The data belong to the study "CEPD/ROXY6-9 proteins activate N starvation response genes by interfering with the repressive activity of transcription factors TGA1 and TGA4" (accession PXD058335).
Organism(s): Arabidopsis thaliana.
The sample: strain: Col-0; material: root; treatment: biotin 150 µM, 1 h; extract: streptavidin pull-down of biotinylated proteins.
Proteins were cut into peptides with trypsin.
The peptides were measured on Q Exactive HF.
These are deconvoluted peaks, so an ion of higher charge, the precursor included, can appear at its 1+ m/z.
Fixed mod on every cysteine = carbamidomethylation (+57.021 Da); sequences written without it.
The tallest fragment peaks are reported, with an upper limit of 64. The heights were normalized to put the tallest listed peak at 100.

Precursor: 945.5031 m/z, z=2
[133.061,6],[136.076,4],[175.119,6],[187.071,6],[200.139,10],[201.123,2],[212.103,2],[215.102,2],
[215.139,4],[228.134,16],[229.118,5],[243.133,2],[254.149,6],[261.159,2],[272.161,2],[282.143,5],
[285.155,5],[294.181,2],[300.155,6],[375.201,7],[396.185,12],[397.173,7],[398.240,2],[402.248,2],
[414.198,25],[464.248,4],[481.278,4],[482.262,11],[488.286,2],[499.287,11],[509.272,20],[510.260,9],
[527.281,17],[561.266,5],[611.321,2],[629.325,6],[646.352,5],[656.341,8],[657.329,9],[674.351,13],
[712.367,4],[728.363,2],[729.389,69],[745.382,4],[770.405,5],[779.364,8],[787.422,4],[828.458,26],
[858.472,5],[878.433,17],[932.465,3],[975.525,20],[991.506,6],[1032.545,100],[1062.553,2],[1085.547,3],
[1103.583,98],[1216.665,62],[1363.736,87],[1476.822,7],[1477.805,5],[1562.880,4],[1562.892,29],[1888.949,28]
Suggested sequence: EGINIFLAGFVPTENLR
Confidence: 0.99
Chemical formula: C87H136N22O25
Calculated mass: 1889.0047 Da
Explained intensity: 79%
Cleavages seen: 12 of 16
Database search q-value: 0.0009
Protein: ABC transporter E family member 2 (ABCE2, Q8LPJ4)
Position in protein: 307-323
Species: Arabidopsis thaliana
Observed mass: 1888.992 Da
Assignments:
[133.061,6] (none),[136.076,4] (none),[175.119,6] (y1),[187.071,6] (b2),[200.139,10] (int(IN-CO)),[201.123,2] (none),[212.103,2] (none),[215.102,2] (none),
[215.139,4] (none),[228.134,16] (int(IN)),[229.118,5] (none),[243.133,2] (none),[254.149,6] (none),[261.159,2] (int(IF)),[272.161,2] (a3),[282.143,5] (b3-H2O),
[285.155,5] (int(GIN)),[294.181,2] (none),[300.155,6] (b3),[375.201,7] (int(NIF)),[396.185,12] (b4-H2O),[397.173,7] (b4-NH3),[398.240,2] (int(GINI)),[402.248,2] (y3),
[414.198,25] (b4),[464.248,4] (none),[481.278,4] (none),[482.262,11] (none),[488.286,2] (int(INIF)),[499.287,11] (a5),[509.272,20] (b5-H2O),[510.260,9] (b5-NH3),
[527.281,17] (b5),[561.266,5] (none),[611.321,2] (none),[629.325,6] (none),[646.352,5] (a6),[656.341,8] (b6-H2O),[657.329,9] (b6-NH3),[674.351,13] (b6),
[712.367,4] (y6-NH3),[728.363,2] (none),[729.389,69] (y6),[745.382,4] (none),[770.405,5] (b7-NH3),[779.364,8] (none),[787.422,4] (none),[828.458,26] (y7),
[858.472,5] (b8),[878.433,17] (none),[932.465,3] (none),[975.525,20] (y8),[991.506,6] (none),[1032.545,100] (y9),[1062.553,2] (b10),[1085.547,3] (none),
[1103.583,98] (y10),[1216.665,62] (y11),[1363.736,87] (y12),[1476.822,7] (y13),[1477.805,5] (none),[1562.880,4] (none),[1562.892,29] (none),[1888.949,28] (none)